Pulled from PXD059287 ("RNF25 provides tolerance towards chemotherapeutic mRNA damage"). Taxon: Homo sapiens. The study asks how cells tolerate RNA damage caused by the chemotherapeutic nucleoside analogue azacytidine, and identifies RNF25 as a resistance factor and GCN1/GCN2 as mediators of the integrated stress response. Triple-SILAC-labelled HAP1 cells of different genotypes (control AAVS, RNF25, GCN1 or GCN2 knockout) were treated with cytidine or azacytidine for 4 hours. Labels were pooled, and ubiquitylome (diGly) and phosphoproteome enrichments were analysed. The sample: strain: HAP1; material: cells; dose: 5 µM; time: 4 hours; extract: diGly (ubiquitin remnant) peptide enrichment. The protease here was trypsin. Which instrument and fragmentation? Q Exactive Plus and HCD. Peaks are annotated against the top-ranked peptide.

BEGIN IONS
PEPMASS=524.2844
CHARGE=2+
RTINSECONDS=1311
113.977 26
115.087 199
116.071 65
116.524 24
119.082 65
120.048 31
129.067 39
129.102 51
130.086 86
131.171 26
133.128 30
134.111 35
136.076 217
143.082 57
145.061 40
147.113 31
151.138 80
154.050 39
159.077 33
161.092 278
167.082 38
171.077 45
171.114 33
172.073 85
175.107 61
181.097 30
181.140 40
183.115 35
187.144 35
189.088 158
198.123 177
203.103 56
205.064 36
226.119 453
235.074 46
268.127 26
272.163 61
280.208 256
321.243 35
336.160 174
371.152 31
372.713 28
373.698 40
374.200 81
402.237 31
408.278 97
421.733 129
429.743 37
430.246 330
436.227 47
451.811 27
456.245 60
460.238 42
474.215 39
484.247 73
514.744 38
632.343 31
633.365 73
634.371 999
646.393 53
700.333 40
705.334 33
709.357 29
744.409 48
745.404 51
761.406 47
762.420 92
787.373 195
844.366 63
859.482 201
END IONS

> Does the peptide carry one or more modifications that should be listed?
Yes. On the peptide: a SILAC label on K10.

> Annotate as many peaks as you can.
- y1 +K[+4.0251], 151.14
- y3 +GI, 321.24
- y4 +S, 408.28
- y6 +PE, 634.37
- y8 +PQ, 859.48
- y8++, 430.25
- b2 +TS, 189.09
- y1-H2O, 133.13
- y1-NH3, 134.11
- y7-NH3, 745.40
- y7-H2O++, 372.71
- y8-NH3++, 421.73
- b2-H2O, 171.08
- b3-H2O, 268.13
- a2, 161.09
- SG internal, 145.06
- GI internal, 171.11
- PQ-CO internal, 198.12
- PQ internal, 226.12

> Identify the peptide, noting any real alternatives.
TSPQPESGIK[+4.0251]
Probability correct: 99%